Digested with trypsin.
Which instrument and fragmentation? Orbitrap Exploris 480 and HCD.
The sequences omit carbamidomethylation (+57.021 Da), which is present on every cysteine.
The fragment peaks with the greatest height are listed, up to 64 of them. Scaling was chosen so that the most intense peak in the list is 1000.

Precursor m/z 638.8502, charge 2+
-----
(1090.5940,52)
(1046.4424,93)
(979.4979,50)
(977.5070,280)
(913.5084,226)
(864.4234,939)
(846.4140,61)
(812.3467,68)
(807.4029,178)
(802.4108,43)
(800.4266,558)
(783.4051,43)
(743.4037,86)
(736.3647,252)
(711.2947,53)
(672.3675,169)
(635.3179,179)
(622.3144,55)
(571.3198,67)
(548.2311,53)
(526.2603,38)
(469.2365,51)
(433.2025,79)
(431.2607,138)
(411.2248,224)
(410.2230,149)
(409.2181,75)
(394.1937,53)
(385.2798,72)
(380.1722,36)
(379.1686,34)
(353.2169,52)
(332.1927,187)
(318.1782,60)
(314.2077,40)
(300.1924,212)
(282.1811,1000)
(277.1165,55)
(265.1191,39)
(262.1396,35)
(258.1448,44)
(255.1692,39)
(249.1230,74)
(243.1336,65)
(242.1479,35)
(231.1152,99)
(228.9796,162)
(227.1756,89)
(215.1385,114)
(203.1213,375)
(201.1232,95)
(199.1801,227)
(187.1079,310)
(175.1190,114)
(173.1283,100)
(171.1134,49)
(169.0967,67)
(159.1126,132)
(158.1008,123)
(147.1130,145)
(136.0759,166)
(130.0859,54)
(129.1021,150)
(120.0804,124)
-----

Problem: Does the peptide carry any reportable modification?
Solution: Yes. Modification entry: oxidation on M9.

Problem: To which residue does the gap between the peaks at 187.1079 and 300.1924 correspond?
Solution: Measured gap 113.0845 versus residue mass 113.0841: a match to leucine or isoleucine (L/I).

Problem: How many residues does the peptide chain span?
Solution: Length: 13 residues.

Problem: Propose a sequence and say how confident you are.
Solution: VSLLGATGM[Oxidation]VGQK
Estimated probability: 0.99

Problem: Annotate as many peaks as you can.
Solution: 282.1811 = b_3-H2O; 864.4234 = y_9; 800.4266 = y_9-CH4SO; 187.1079 = b_2; 977.5070 = y_10; 736.3647 = y_7; 199.1801 = int LL-CO; 913.5084 = y_10-CH4SO; 300.1924 = b_3; 332.1927 = y_3; 635.3179 = y_6; 807.4029 = y_8; 672.3675 = y_7-CH4SO; 129.1021 = y_1-H2O; 147.1130 = y_1; 431.2607 = y_4; 159.1126 = a_2; 173.1283 = int SL-CO; 201.1232 = int SL; 227.1756 = int LL; 743.4037 = y_8-CH4SO; 169.0967 = b_2-H2O; 571.3198 = y_6-CH4SO; 846.4140 = y_9-H2O; 130.0859 = y_1-NH3; 1090.5940 = y_11; 171.1134 = int LG; 258.1448 = y_2-NH3; 314.2077 = int SLL; 242.1479 = int LGA

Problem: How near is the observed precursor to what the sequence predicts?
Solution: By calculation the m/z is 638.8501, which means an error of +0.1 ppm.

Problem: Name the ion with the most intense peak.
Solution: The annotation at m/z 282.1811 is b_3-H2O, which stands for the first 3 residues (VSL), charge 1+ after loss of water.